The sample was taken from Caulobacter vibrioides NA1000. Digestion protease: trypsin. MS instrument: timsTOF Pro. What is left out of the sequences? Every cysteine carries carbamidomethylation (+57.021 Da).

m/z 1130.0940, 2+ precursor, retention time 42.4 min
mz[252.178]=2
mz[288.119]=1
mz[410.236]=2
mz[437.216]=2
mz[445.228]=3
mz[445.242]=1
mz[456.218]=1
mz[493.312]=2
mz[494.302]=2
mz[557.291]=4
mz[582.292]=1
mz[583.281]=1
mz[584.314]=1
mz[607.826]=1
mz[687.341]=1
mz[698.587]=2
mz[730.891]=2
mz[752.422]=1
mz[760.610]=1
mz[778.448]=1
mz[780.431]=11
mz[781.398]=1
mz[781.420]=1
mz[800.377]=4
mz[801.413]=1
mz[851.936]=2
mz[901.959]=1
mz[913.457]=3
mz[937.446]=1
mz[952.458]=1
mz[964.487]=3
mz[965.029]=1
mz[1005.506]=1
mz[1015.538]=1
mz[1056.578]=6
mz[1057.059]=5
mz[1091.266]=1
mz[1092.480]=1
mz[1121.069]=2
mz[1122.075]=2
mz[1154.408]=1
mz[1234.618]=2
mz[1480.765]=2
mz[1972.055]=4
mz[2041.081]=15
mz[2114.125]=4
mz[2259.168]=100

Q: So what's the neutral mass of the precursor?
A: Multiplying (m/z − 1.00728) by 2 gives a neutral mass of 2258.173 Da.

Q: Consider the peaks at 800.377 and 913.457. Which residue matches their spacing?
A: The observed gap, 113.080, agrees with the residue mass of leucine or isoleucine (L/I), 113.084.

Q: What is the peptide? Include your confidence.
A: TDAPAKPVPPCVILNEPQLAE [0.99]

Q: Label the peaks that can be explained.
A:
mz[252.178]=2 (unknown)
mz[288.119]=1 (b(3))
mz[410.236]=2 (int. PQLA)
mz[437.216]=2 (unknown)
mz[445.228]=3 (unknown)
mz[445.242]=1 (unknown)
mz[456.218]=1 (b(5))
mz[493.312]=2 (int. PAKPV)
mz[494.302]=2 (unknown)
mz[557.291]=4 (y(5))
mz[582.292]=1 (unknown)
mz[583.281]=1 (unknown)
mz[584.314]=1 (b(6))
mz[607.826]=1 (unknown)
mz[687.341]=1 (unknown)
mz[698.587]=2 (unknown)
mz[730.891]=2 (unknown)
mz[752.422]=1 (unknown)
mz[760.610]=1 (unknown)
mz[778.448]=1 (unknown)
mz[780.431]=11 (b(8))
mz[781.398]=1 (unknown)
mz[781.420]=1 (unknown)
mz[800.377]=4 (y(7))
mz[801.413]=1 (unknown)
mz[851.936]=2 (b(16)^2)
mz[901.959]=1 (unknown)
mz[913.457]=3 (y(8))
mz[937.446]=1 (unknown)
mz[952.458]=1 (unknown)
mz[964.487]=3 (b(18)^2)
mz[965.029]=1 (unknown)
mz[1005.506]=1 (unknown)
mz[1015.538]=1 (unknown)
mz[1056.578]=6 (b(20)^2)
mz[1057.059]=5 (unknown)
mz[1091.266]=1 (unknown)
mz[1092.480]=1 (unknown)
mz[1121.069]=2 (precursor-18^2)
mz[1122.075]=2 (unknown)
mz[1154.408]=1 (unknown)
mz[1234.618]=2 (unknown)
mz[1480.765]=2 (unknown)
mz[1972.055]=4 (y(18))
mz[2041.081]=15 (b(19))
mz[2114.125]=4 (unknown)
mz[2259.168]=100 (precursor)

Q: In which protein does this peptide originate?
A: LasT-family rRNA methylase (CCNA_02605, A0A0H3CB27), residues 2 to 22.

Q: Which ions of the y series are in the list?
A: y5, y7, y8 and y18.